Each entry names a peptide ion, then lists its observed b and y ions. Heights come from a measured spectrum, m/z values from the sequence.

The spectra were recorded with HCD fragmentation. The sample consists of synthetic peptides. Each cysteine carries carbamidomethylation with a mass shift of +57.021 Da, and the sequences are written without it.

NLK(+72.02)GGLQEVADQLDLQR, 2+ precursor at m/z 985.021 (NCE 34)
175.1190 66 y1
228.1343 20 b2
303.1775 17 y2
416.2616 48 y3
428.2504 70 b3
531.2885 27 y4
542.2933 9 b5
644.3726 8 y5
772.4312 53 y6
887.4581 34 y7
958.4952 75 y8
1057.5636 39 y9
1186.6062 49 y10
1314.6648 39 y11
1427.7489 15 y12
1484.7704 23 y13
1541.7919 100 y14
1741.9080 8 y15

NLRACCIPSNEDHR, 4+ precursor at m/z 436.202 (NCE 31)
175.1190 15 y1
228.1343 4 b2
285.4632 11 y7+++
308.1552 3 b5++
312.1779 68 y2
335.6488 3 y5++
379.1648 13 y6++
384.2354 3 b3
388.1705 5 b6++
427.2048 8 y3
427.6912 100 y7++
455.2725 3 b4
484.2332 3 y8++
556.2474 10 y4
615.3032 18 b5
670.2903 24 y5
757.3223 48 y6
775.3338 24 b6
854.3751 26 y7
888.4178 3 b7

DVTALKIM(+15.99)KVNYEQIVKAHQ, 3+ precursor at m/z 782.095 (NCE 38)
147.0764 83 y1
215.1026 79 b2
284.1353 100 y2
316.1503 58 b3
355.1725 45 y3
387.1874 38 b4
483.2674 47 y4
500.2715 18 b5
582.3358 36 y5
628.3665 4 b6
695.4199 17 y6
741.4505 17 b7
761.4027 4 b13++
823.4785 13 y7
825.4320 4 b14++
888.4859 4 b8
952.5211 11 y8
1115.5844 5 y9
1229.6273 9 y10
1328.6957 4 y11

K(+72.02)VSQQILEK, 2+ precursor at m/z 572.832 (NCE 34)
147.1128 17 y1
258.1448 11 b4++
276.1554 11 y2
300.1918 15 b2
387.2238 7 b3
389.2395 22 y3
502.3235 12 y4
515.2824 2 b4
630.3821 7 y5
643.3409 5 b5
756.4250 3 b6
758.4407 5 y6
845.4727 100 y7
944.5411 20 y8
998.5517 1 b8

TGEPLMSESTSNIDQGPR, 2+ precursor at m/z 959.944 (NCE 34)
159.0764 9 b2
175.1190 8 y1
272.1717 3 y2
288.1190 20 b3
329.1932 12 y3
385.1718 8 b4
457.2518 47 y4
498.2558 13 b5
572.2787 13 y5
629.2963 6 b6
685.3628 6 y6
716.3284 2 b7
799.4057 10 y7
816.3883 7 y15++
886.4377 25 y8
987.4854 20 y9
1074.5175 59 y10
1203.5601 32 y11
1290.5920 100 y12
1421.6326 54 y13
1534.7166 12 y14
1631.7694 10 y15

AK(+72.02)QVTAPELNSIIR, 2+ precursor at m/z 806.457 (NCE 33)
175.1190 11 y1
272.1605 45 b2
288.2030 2 y2
400.2191 36 b3
488.3191 3 y4
499.2875 5 b4
600.3351 2 b5
602.3621 4 y5
671.3723 1 b6
715.4461 9 y6
941.5414 100 y8
1010.5517 1 b9
1012.5786 40 y9
1113.6262 77 y10
1212.6947 36 y11
1324.7107 3 b12
1340.7533 27 y12

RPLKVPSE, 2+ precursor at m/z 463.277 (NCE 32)
148.0604 7 y1
235.0925 28 y2
254.1611 3 b2
297.7079 9 b5++
332.1452 95 y3
346.2343 21 b6++
367.2452 7 b3
385.2263 3 y7++
389.7503 20 b7++
431.2137 5 y4
495.3402 35 b4
594.4086 100 b5
769.4454 3 y7
778.4934 3 b7

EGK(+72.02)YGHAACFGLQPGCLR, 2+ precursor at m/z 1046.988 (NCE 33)
175.1190 55 y1
288.2030 25 y2
387.1874 100 b3
505.2551 12 y4
550.2507 11 b4
744.3311 77 b6
815.3682 77 b7
886.4053 41 b8
900.4720 22 y8

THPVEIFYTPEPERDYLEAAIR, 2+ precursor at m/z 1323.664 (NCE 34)
175.1190 95 y1
239.1139 100 b2
288.2030 16 y2
336.1666 20 b3
359.2401 14 y3
430.2773 80 y4
435.2350 18 b4
564.2776 25 b5
677.3617 27 b6
835.4672 70 y7
987.4935 14 b8
1235.6378 17 y10
1540.7318 15 b13

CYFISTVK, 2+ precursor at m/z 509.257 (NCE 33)
147.1128 40 y1
246.1812 18 y2
324.1013 34 b2
347.2289 24 y3
434.2609 62 y4
471.1697 25 b3
547.3450 45 y5
584.2537 2 b4
694.4134 100 y6
857.4767 20 y7

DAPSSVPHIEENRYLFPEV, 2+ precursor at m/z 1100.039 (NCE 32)
187.0713 3 b2
247.1288 4 y2
284.1241 11 b3
344.1816 100 y3
371.1561 9 b4
458.1881 10 b5
491.2500 25 y4
557.2566 8 b6
716.8444 2 b13++
773.3884 10 y12++
791.3682 7 b8
798.3761 4 b14++
821.9149 33 y13++
854.9181 9 b15++
871.4490 5 y14++
904.4523 5 b9
914.9650 4 y15++
923.4985 2 y7
928.4523 11 b16++
1007.0074 13 y17++
1033.4949 3 b10
1037.5415 8 y8
1041.5000 2 b18++
1042.5260 7 y18++
1166.5841 6 y9
1295.6266 15 y10
1408.7107 7 y11
1642.8224 2 y13

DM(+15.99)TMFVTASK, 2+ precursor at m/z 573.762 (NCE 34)
147.1128 59 y1
234.1448 58 y2
253.1527 5 y5++
263.0696 87 b2
305.1819 44 y3
364.1173 49 b3
406.2296 100 y4
495.1578 4 b4
505.2980 54 y5
652.3665 99 y6
783.4069 84 y7
884.4546 84 y8